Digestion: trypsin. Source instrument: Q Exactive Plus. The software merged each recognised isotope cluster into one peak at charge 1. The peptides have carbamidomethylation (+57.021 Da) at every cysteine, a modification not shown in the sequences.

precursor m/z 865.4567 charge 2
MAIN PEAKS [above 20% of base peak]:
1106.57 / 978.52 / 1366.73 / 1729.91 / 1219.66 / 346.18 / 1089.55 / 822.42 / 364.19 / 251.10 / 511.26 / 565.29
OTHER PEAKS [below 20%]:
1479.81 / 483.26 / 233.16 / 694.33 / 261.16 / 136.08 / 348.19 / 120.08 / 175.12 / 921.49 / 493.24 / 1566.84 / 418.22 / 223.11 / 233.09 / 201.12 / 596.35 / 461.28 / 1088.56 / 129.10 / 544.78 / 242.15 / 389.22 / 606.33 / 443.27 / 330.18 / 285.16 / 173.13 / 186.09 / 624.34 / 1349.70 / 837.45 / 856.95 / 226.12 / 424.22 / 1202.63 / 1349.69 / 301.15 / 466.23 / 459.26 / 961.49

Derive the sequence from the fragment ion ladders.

Taking the precursor at m/z 865.4567 with its charge of 2+, we get a neutral mass of 1728.899 Da.

For the y series, read from the C-terminus and start from water plus a proton (19.018):
y1 175.12: +156.10 = R
y3 418.22: +243.10 = maybe D + Q, or E + N, or G + W; order not shown
y4 565.29: +147.07 = F
y5 694.33: +129.04 = E
y6 822.42: +128.09 = K
y7 921.49: +99.07 = V
y8 978.52: +57.03 = G
y9 1106.57: +128.05 = Q
y10 1219.66: +113.09 = L/I
y11 1366.73: +147.07 = F
y12 1479.81: +113.08 = L/I
y13 1566.84: +87.03 = S
Remainder from the last y ion to MH+: 163.07 = Y

b series, reading in from the N-terminus, initial value a proton (1.007):
b2 251.10: +250.09 = maybe S + Y; order not shown
b3 364.19: +113.09 = L/I
b4 511.26: +147.07 = F
b5 624.34: +113.08 = L/I

These steps get as far as YSLFLQGVKEF[gap 243.10]R, leaving the gaps open. L = Leu or Ile.

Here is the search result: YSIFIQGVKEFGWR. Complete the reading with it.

- GW: calculated 243.101, observed 243.10
Calculated mass 1728.899 Da; observed 1728.899 Da.

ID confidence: secure, 99%
Annotation: 175.12 (y1+ +R) | 418.22 (y3+ +GW) | 565.29 (y4+ +F) | 694.33 (y5+ +E) | 822.42 (y6+ +K) | 921.49 (y7+ +V) | 978.52 (y8+ +G) | 1106.57 (y9+ +Q) | 1219.66 (y10+ +I) | 1366.73 (y11+ +F) | 1479.81 (y12+ +I) | 1566.84 (y13+ +S) | 251.10 (b2+ +YS) | 364.19 (b3+ +I) | 511.26 (b4+ +F) | 624.34 (b5+ +I) | 961.49 (y8-NH3+) | 1088.56 (y9-H2O+) | 1089.55 (y9-NH3+) | 544.78 (y9-H2O++) | 1202.63 (y10-NH3+) | 1349.70 (y11-NH3+) | 233.09 (b2-H2O+) | 346.18 (b3-H2O+) | 493.24 (b4-H2O+) | 606.33 (b5-H2O+) | 223.11 (a2+) | 483.26 (a4+) | 596.35 (a5+) | 1729.91 (p+) | 173.13 (internal SI-CO) | 186.09 (internal QG) | 201.12 (internal SI) | 233.16 (internal IF-CO) | 242.15 (internal IQ) | 261.16 (internal IF) | 285.16 (internal QGV) | 330.18 (internal SIF-H2O) | 348.19 (internal SIF) | 389.22 (internal FIQ) | 461.28 (internal SIFI) | 120.08 (F immonium) | 136.08 (Y immonium)